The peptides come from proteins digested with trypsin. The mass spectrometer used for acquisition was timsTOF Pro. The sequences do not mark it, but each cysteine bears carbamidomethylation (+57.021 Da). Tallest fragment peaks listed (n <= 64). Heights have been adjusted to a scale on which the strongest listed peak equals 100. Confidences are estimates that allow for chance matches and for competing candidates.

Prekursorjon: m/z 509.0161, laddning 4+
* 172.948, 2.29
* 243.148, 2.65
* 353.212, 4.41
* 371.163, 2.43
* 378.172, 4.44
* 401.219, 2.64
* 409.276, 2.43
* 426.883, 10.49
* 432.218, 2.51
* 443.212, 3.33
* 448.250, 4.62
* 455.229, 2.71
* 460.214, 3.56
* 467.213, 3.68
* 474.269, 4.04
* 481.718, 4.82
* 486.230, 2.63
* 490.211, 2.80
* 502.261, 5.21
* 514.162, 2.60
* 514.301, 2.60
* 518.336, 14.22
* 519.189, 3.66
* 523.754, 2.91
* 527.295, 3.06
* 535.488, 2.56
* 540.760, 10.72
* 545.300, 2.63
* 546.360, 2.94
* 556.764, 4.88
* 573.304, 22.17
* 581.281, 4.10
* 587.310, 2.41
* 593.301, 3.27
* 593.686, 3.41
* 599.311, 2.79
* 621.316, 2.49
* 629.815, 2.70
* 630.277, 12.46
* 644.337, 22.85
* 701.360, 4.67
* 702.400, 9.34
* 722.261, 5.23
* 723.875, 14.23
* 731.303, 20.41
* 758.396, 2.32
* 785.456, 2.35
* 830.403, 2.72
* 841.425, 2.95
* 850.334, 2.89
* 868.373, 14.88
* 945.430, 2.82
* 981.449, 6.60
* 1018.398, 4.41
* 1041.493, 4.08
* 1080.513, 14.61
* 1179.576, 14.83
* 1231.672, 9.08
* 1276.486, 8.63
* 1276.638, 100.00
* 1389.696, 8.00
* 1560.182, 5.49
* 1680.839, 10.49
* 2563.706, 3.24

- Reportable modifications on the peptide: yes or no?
  None to report.

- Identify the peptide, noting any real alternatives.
  AIAPAYGIPVVLHTDHCAK
ID confidence: confident
Other possibilities: none close

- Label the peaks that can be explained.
  378.172 → y3
731.303 → y6
868.373 → y7
981.449 → y8
1080.513 → y9
540.760 → y9^2
1179.576 → y10
1276.638 → y11
1389.696 → y12
723.875 → y13^2
1680.839 → y15
593.301 → y16^3
353.212 → b4
587.310 → b6
644.337 → b7
702.400 → b14^2
581.281 → y10-H2O^2
629.815 → y11-H2O^2
409.276 → int. IPVV
502.261 → int. PAYGI
599.311 → int. PAYGIP